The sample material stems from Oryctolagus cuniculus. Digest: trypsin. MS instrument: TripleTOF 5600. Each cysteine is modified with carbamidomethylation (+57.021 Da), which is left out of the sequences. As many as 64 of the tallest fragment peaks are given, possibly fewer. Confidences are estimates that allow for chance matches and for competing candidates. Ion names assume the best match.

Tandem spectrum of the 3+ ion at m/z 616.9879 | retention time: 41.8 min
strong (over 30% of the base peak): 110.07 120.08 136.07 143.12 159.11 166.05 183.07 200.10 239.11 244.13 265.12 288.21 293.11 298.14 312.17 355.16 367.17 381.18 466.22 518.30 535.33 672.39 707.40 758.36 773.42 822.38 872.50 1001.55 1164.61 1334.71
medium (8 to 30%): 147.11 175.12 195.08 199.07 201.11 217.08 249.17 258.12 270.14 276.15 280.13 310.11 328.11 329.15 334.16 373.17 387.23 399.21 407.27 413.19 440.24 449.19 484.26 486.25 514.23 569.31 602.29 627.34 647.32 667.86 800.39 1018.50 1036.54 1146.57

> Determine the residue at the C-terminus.
The residue is lysine (K).

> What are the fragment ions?
- 147.11: y1
- 535.33: y4
- 672.39: y5
- 773.42: y6
- 387.23: y6 2+
- 872.50: y7
- 1001.55: y8
- 1164.61: y9
- 1334.71: y11
- 667.86: y11 2+
- 200.10: b2
- 329.15: b3
- 518.30: y4-NH3
- 183.07: b2-NH3
- 244.13: internal-SVG
- 367.17: internal-THQ
- 110.07: H immonium
- 120.08: F immonium
- 136.07: Y immonium

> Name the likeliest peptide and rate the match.
AQESVGIYEVTHQFLK
Posterior probability: 0.99
Could also be: n/a

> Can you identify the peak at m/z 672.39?
The ion observed at m/z 672.39 is y5. It represents the last 5 residues (HQFLK), charge 1+.

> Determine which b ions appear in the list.
b2 and b3.

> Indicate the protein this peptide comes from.
CXXC motif containing zinc binding protein (CZIB, G1T461), residues 144 to 159.